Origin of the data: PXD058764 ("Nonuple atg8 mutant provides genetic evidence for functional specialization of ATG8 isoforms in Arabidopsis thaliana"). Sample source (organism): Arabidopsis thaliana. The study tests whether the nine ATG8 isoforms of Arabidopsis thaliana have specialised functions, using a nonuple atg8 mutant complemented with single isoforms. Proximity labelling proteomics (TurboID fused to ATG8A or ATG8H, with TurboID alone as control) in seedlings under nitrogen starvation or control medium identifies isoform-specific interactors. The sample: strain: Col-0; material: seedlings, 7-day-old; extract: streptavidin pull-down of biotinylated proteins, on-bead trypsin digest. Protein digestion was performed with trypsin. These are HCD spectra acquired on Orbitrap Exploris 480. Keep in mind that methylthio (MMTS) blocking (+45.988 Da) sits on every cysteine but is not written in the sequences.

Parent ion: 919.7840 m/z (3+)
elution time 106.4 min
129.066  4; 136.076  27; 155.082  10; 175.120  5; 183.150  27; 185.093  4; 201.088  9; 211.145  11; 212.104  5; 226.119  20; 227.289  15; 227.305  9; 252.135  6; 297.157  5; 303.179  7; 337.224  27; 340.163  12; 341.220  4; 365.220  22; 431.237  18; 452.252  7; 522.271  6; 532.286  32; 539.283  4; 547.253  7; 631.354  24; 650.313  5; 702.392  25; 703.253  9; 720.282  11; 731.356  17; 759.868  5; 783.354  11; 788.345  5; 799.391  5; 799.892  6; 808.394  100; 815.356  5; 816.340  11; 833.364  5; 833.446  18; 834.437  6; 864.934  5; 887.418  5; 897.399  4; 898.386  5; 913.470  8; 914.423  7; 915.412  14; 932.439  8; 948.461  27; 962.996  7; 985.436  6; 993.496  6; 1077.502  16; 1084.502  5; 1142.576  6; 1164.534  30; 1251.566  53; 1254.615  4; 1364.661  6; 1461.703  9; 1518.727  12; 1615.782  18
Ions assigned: {"y1+ +R": 175.120, "y3+ +GA": 303.179, "y5+ +GA": 431.237, "y6+ +T": 532.286, "y7+ +V": 631.354, "y8+ +A": 702.392, "y10+ +DM": 948.461, "y11+ +E": 1077.502, "y12+ +S": 1164.534, "y13+ +S": 1251.566, "y14+ +I": 1364.661, "y15+ +P": 1461.703, "y15++": 731.356, "y16+ +G": 1518.727, "y16++": 759.868, "y17+ +P": 1615.782, "y17++": 808.394, "y18++ +L": 864.934, "y19++ +P": 913.470, "y20++ +V": 962.996, "b7+": 720.282, "b8+ +L": 833.364, "b9+ +V": 932.439, "b11+ +PL": 1142.576, "y17-H2O++": 799.391, "b7-NH3+": 703.253, "b8-H2O+": 815.356, "b8-NH3+": 816.340, "b9-H2O+": 914.423, "b9-NH3+": 915.412, "GA internal": 129.066, "PG internal": 155.082, "PL-CO internal": 183.150, "PL internal": 211.145, "PGP internal": 252.135, "NLL internal": 341.220, "PLPG internal": 365.220, "PGPIS internal": 452.252, "PGPISS internal": 539.283, "y17-H2O++ iso1": 799.892}
Assignment: CANGTNLLVPLPGPISSEDMAVTGAGAR
P(correct): 99%
Mods: only the fixed ones | Theoretical neutral mass: 2756.3296 Da | Precursor mass error: +0.2 ppm | Intensity explained: 73% | Cleavages seen: 18 of 27 | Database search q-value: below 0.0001 | Precursor neutral mass: 2756.330 Da | Order not shown by the fragments: C1-L7, D19-M20, G24-A25, G26-A27